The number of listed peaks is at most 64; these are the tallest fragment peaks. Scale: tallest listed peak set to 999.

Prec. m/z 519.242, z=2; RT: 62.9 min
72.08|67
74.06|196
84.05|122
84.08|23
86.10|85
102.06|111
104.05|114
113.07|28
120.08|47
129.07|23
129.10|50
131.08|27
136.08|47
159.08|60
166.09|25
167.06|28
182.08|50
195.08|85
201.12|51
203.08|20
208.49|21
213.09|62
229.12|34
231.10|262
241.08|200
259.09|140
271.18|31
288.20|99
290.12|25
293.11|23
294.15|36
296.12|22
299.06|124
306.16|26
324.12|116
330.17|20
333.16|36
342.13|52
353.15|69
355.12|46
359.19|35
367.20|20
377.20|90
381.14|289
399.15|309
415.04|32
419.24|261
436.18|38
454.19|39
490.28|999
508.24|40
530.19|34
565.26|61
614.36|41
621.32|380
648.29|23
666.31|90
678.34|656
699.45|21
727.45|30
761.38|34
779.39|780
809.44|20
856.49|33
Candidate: EETGMAMRI
Estimated confidence: 99%
Modifications: none | Monoisotopic mass: 1036.4682 Da | Share of listed intensity explained: 71% | Bonds covered: 6 of 8 | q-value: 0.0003 | Protein match: Protein-glutamine gamma-glutamyltransferase 2 (TGM2, P21980) | Protein positions: 469-477 | Observed mass: 1036.469 Da | Stretches of unproven order: R8-I9
Ions assigned:
74.06 → immonium T
84.05 → immonium E-H2O
86.10 → immonium L/I
102.06 → a1
104.05 → immonium M
131.08 → internal TG-CO
159.08 → internal TG
203.08 → internal MA
231.10 → a2
241.08 → b2-H2O
259.09 → b2
271.18 → y2-NH3
288.20 → y2
290.12 → internal TGM
342.13 → b3-H2O
359.19 → internal AMR
399.15 → b4-H2O
419.24 → y3
490.28 → y4
530.19 → b5-H2O
621.32 → y5
678.34 → y6
761.38 → y7-H2O
779.39 → y7

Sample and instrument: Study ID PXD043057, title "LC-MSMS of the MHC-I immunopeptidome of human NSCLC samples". Species sampled: Homo sapiens. Sample details: material: lung tumor tissue; clinical group: non-small cell lung carcinoma; extract: MHC class I immunoprecipitation (W6/32), eluted peptides. Protease: none. MS/MS acquired on orbitrap.